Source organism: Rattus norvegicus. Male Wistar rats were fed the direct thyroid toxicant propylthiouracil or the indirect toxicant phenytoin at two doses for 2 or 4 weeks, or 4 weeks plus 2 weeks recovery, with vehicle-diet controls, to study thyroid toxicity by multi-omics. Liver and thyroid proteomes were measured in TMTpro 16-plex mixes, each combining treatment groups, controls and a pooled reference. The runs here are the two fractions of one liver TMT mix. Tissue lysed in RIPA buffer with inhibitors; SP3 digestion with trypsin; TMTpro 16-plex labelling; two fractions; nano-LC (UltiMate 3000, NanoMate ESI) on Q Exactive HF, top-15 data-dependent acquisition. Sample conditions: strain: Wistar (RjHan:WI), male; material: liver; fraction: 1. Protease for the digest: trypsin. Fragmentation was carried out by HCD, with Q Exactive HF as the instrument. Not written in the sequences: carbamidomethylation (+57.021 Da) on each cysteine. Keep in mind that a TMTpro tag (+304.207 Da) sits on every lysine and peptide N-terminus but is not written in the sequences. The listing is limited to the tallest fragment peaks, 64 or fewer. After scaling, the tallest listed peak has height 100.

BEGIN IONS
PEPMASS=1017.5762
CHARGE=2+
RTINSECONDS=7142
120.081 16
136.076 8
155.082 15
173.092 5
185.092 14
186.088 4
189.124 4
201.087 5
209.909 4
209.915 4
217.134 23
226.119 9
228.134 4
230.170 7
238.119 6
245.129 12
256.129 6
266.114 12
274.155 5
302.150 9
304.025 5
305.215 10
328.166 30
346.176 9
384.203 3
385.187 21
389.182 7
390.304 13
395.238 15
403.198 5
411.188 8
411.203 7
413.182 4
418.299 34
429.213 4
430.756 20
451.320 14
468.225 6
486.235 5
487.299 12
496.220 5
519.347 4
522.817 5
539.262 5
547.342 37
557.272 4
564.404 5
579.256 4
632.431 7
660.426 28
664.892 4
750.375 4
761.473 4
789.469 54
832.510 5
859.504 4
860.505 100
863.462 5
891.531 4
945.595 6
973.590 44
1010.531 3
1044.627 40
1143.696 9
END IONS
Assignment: IEIEAIAVQGPFTTAGL
Certainty: almost certain, 99%
Mods: only the fixed ones
Molecular formula: C87[13C]7H153N19[15N]2O28
Backbone bonds with an ion: 9 of 16
From protein: 2-iminobutanoate/2-iminopropanoate deaminase (Rida, P52759)
Residues: 121-137
Taxon: Rattus norvegicus
Measured neutral mass: 2033.138 Da
Order not shown by the fragments: Q9-A15, G16-L17
Fragment assignments: 120.081 F immonium | 155.082 int GP | 173.092 int TA | 186.088 int QG | 189.124 y2 | 201.087 int EA | 217.134 int PF-CO | 228.134 int VQ | 245.129 int PF | 302.150 int GPF | 305.215 tag ion | 328.166 int PFT-H2O | 346.176 int PFT | 390.304 a1 | 403.198 int GPFT | 418.299 b1 | 519.347 a2 | 547.342 b2 | 632.431 a3 | 660.426 b3 | 761.473 a4 | 789.469 b4 | 832.510 a5 | 860.505 b5 | 945.595 a6 | 973.590 b6 | 1044.627 b7 | 1143.696 b8